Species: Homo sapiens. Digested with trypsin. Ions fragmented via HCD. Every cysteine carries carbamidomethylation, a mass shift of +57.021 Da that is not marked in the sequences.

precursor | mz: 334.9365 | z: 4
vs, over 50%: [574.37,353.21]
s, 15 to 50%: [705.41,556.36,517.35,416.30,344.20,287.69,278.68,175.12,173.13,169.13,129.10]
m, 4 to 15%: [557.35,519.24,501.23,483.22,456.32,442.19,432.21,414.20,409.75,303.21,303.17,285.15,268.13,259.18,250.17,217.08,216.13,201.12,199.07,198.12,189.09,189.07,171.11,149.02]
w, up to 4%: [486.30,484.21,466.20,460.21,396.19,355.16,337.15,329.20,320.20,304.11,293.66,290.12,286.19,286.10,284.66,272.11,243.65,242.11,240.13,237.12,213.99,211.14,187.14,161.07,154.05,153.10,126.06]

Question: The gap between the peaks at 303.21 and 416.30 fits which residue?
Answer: It works out to 113.09, which fits leucine or isoleucine (L/I) (residue mass 113.08).

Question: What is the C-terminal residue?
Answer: R, that is, arginine.

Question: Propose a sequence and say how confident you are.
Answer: SKSESLMGTLKR [near certain, 98%]

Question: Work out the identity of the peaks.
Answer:
mz,ion
161.07,internal MG-CO
173.13,internal SL-CO
175.12,y1
189.07,internal MG
189.09,internal SE-CO
198.12,b2-H2O
199.07,internal SE-H2O
201.12,internal SL
216.13,b2
217.08,internal SE
250.17,y4-H2O++
259.18,y4++
272.11,internal MGT-H2O
278.68,y5-H2O++
285.15,b3-H2O
286.10,internal SES-H2O
286.19,y2-NH3
287.69,y5++
290.12,internal MGT
303.17,b3
303.21,y2
304.11,internal SES
344.20,y6-H2O++
353.21,y6++
409.75,y7++
414.20,b4-H2O
416.30,y3
432.21,b4
501.23,b5-H2O
517.35,y4
519.24,b5
556.36,y5-H2O
574.37,y5
705.41,y6

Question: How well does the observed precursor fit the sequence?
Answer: Error in ppm: -0.9 (calculated m/z 334.9368).

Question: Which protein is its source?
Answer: Suppressor of cytokine signaling 6 (SOCS6, O14544), residues 68 to 79.

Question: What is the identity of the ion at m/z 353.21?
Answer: m/z 353.21 is due to y6++, that is, the last 6 residues (MGTLKR), charge 2+.